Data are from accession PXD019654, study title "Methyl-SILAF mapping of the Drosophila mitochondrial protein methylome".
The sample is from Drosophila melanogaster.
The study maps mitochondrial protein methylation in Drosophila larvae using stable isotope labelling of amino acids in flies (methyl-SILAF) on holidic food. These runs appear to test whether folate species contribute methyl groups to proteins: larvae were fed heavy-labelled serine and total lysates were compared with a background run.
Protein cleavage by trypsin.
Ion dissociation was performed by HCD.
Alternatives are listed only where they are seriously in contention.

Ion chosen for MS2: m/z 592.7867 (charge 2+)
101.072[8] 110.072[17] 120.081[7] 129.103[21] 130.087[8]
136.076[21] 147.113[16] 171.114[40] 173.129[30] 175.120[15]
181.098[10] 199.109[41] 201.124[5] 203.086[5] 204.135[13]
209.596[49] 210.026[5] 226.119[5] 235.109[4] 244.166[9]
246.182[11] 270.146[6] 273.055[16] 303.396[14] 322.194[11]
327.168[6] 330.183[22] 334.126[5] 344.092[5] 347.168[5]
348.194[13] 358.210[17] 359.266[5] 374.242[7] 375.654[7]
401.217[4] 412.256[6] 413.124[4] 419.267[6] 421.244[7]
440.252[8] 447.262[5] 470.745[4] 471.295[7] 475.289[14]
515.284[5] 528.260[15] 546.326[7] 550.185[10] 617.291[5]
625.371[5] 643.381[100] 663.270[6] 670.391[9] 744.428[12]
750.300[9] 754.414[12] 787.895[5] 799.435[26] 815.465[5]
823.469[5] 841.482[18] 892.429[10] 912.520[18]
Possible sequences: {"C(+39.99)EAPTPATGIGK": "75%"}
Fragment ions: 147.113 y1, 204.135 y2, 374.242 y4, 475.289 y5, 546.326 y6, 643.381 y7, 322.194 y7++, 744.428 y8, 841.482 y9, 421.244 y9++, 912.520 y10, 273.055 b2, 344.092 b3, 129.103 y1-H2O, 130.087 y1-NH3, 625.371 y7-H2O, 823.469 y9-H2O, 270.146 internal APT, 327.168 internal PATG, 440.252 internal PATGI